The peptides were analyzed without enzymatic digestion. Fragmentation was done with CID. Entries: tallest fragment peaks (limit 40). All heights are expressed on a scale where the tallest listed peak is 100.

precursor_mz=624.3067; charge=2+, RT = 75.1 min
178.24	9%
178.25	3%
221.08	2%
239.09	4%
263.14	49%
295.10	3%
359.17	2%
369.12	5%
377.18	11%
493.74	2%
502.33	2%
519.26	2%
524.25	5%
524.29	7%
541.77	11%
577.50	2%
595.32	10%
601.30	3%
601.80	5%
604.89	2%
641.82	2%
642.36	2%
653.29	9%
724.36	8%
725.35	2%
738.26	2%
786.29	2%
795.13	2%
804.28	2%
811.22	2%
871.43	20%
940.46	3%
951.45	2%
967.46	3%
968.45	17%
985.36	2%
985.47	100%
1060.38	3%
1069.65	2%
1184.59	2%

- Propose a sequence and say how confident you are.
  APQGGLAEFNPF, probability 0.99

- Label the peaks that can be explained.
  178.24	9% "?"
178.25	3% "?"
221.08	2% "?"
239.09	4% "?"
263.14	49% "y2"
295.10	3% "?"
359.17	2% "y3-H2O"
369.12	5% "?"
377.18	11% "y3"
493.74	2% "?"
502.33	2% "?"
519.26	2% "?"
524.25	5% "y4"
524.29	7% "b6"
541.77	11% "?"
577.50	2% "?"
595.32	10% "b7"
601.30	3% "?"
601.80	5% "?"
604.89	2% "?"
641.82	2% "?"
642.36	2% "?"
653.29	9% "y5"
724.36	8% "b8"
725.35	2% "?"
738.26	2% "?"
786.29	2% "?"
795.13	2% "?"
804.28	2% "?"
811.22	2% "?"
871.43	20% "b9"
940.46	3% "?"
951.45	2% "y9"
967.46	3% "b10-H2O"
968.45	17% "b10-NH3"
985.36	2% "?"
985.47	100% "b10"
1060.38	3% "?"
1069.65	2% "?"
1184.59	2% "?"

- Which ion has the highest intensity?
  Peak m/z 985.47 -> b10: the first 10 residues (APQGGLAEFN), charge 1+.

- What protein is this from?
  Secretory carrier-associated membrane protein 2 (SCAMP2, O15127), residues 29 to 40.

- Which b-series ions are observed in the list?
  b6, b7, b8, b9 and b10.

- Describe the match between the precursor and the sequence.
  Using the theoretical m/z of 624.3064, one obtains an error of +0.5 ppm.